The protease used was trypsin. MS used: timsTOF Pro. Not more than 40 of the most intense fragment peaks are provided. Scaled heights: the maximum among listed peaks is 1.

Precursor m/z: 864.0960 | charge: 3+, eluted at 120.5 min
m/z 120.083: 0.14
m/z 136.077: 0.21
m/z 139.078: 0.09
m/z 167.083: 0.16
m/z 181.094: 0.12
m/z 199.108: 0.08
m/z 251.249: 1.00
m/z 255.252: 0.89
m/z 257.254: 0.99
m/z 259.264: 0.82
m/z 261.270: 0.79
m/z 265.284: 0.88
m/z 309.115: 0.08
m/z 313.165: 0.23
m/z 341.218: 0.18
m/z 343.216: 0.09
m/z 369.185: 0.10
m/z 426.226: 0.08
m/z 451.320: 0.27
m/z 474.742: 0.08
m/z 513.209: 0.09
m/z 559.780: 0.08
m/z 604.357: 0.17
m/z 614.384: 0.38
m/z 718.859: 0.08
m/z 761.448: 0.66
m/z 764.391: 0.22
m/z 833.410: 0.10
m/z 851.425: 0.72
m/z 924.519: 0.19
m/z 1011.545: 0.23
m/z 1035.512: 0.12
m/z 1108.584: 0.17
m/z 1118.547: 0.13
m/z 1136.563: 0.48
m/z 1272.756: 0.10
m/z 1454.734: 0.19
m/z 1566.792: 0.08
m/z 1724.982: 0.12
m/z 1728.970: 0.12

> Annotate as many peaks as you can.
{"851.425": "b5", "761.448": "y3", "1136.563": "b8", "614.384": "y2", "451.320": "y1", "1011.545": "y5", "764.391": "b4", "136.077": "Y immonium", "1454.734": "y9", "924.519": "y4", "604.357": "b3", "120.083": "F immonium", "1118.547": "b8-H2O", "1035.512": "b7", "833.410": "b5-H2O", "718.859": "y9-H2O^2+"}

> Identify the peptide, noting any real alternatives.
[TMTpro]-GLEC[Carbamidomethyl]SPSTPTMNSYFYK[TMTpro], 0.99

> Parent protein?
Protein VAC14 homolog (I79_007409, G3HAF8), residues 493 to 509 (shared; other genes: 1).

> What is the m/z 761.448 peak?
What appears at m/z 761.448 is y3, namely the last 3 residues (FYK), charge 1+.

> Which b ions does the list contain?
b3, b4, b5, b7 and b8.

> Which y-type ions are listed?
y1, y2, y3, y4, y5 and y9.